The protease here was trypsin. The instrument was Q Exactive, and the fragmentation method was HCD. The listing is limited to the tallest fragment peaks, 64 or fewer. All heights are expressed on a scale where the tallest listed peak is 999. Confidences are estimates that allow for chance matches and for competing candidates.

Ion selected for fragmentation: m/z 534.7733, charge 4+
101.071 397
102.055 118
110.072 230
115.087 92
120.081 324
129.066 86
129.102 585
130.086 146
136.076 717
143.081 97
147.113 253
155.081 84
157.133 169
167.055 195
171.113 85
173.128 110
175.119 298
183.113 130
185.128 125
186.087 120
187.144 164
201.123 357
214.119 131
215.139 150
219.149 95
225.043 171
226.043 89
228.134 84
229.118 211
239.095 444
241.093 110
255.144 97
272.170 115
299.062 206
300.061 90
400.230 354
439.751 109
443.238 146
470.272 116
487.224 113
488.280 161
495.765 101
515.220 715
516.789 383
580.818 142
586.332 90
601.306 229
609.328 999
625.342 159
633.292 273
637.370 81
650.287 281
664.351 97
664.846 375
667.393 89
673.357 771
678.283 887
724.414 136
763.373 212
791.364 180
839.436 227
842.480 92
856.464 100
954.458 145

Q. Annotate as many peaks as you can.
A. 175.119: y1 +R | 272.170: y2 +P | 400.230: y3 +Q | 625.342: y5 +PQ | 439.751: y7^2 +PR | 488.280: y8^2 +P | 516.789: y9^2 +G | 580.818: y10^2 +Q | 609.328: y11^2 +G | 673.357: y12^2 +Q | 515.220: b5 | 678.283: b6 +Y | 791.364: b7 +I | 255.144: y2-NH3 | 664.846: y12-NH3^2 | 487.224: a5 | 650.287: a6 | 763.373: a7 | 155.081: int. GP | 186.087: int. QG | 101.071: imm(Q) | 102.055: imm(E) | 136.076: imm(Y)

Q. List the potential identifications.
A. RDGGEYIQGQGPPRPQQPR (secure, 99%)

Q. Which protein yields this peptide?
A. LD37574p (yps, Q95RE4), residues 299 to 317.

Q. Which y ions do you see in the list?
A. y1, y2, y3, y5, y7, y8, y9, y10, y11 and y12.

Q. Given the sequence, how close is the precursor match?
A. The calculated m/z comes out at 534.7728, for an error of +1.0 ppm.